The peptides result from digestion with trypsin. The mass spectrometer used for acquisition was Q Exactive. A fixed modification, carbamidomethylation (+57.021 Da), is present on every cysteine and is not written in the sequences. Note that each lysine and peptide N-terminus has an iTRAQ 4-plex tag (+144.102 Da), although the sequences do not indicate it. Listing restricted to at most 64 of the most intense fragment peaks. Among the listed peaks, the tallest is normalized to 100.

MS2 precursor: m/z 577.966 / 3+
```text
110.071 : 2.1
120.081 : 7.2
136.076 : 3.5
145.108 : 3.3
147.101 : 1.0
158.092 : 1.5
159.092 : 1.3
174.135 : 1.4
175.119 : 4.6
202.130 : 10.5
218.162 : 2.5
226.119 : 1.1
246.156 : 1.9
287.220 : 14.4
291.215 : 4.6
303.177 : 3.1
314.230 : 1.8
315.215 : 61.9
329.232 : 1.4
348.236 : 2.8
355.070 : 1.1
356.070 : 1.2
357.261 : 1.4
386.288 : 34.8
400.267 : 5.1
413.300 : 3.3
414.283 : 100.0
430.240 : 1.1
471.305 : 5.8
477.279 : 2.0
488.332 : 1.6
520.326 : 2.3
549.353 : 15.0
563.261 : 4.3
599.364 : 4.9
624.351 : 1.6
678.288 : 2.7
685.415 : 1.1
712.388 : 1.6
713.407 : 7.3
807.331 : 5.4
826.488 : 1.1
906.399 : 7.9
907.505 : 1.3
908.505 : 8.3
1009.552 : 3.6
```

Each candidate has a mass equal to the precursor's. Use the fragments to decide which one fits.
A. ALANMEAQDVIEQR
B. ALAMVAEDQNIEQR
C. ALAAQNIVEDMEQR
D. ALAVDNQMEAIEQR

The answer is C.

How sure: confident
Fragment matches: 175.119: y1 | 303.177: y2 | 563.261: y4 | 678.288: y5 | 807.331: y6 | 906.399: y7 | 329.232: b2 | 400.267: b3 | 471.305: b4 | 599.364: b5 | 713.407: b6 | 826.488: b7 | 158.092: y1-NH3 | 685.415: a6 | 145.108: whole tag